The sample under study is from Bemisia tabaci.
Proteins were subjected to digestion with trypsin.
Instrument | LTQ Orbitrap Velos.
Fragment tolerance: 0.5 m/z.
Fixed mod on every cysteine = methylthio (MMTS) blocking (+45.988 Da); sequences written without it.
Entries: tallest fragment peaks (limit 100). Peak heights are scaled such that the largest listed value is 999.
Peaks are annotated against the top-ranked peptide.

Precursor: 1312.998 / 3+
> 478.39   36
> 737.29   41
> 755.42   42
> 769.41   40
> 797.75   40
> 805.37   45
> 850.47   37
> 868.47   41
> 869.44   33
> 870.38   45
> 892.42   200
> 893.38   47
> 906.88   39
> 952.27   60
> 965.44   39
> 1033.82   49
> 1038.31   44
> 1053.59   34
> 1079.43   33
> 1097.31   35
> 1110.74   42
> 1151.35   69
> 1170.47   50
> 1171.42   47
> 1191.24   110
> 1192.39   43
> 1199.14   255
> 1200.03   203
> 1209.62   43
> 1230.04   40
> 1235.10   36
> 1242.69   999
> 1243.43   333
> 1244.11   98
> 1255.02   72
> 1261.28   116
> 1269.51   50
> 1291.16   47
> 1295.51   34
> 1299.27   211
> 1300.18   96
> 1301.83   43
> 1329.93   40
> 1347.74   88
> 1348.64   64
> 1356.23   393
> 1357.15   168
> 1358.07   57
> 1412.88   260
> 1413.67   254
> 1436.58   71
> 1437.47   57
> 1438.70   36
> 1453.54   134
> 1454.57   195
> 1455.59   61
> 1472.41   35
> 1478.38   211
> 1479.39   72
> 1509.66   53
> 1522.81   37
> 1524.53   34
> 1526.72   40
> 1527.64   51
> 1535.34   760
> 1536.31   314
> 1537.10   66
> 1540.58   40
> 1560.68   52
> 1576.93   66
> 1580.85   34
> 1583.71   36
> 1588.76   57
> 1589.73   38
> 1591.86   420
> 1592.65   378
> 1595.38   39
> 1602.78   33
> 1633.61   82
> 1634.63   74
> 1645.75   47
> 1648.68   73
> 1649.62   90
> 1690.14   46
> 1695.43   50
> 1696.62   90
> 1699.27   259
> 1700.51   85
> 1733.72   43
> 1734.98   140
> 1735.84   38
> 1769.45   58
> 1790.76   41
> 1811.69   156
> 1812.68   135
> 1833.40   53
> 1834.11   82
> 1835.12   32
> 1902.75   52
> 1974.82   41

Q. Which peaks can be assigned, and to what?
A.
* 805.37 = y(7)
* 892.42 = y(8) +S
* 1170.47 = y(10) +YD
* 1269.51 = y(11) +V
* 1633.61 = y(14) +VHQ
* 1033.82 = y(18)++
* 1199.14 = y(21)++ +PFS
* 1242.69 = y(22)++ +S
* 1299.27 = y(23)++ +I
* 1356.23 = y(24)++ +N
* 1412.88 = y(25)++ +L
* 1478.38 = y(26)++ +M
* 1535.34 = y(27)++ +N
* 1591.86 = y(28)++ +L
* 1699.27 = y(30)++ +TL
* 1261.28 = y(34)+++
* 755.42 = b(8)
* 868.47 = b(9) +L
* 1453.54 = b(14)
* 1595.38 = b(30)++
* 1695.43 = b(32)++ +TV
* 737.29 = b(8)-H2O
* 850.47 = b(9)-H2O
* 1209.62 = b(12)-NH3
* 1522.81 = b(15)-H2O
* 893.38 = y(8) isotope
* 1634.63 = y(14) isotope

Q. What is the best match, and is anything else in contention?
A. {"VGPSEATLLNMLNISPFSYGLVVHQVYDSGTVFEPR": "99%"}

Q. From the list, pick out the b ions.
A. b8, b9, b14, b30 and b32.

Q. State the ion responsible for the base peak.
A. At m/z 1242.69: y(22)++, corresponding to the last 22 residues (SPFSYGLVVHQVYDSGTVFEPR), charge 2+.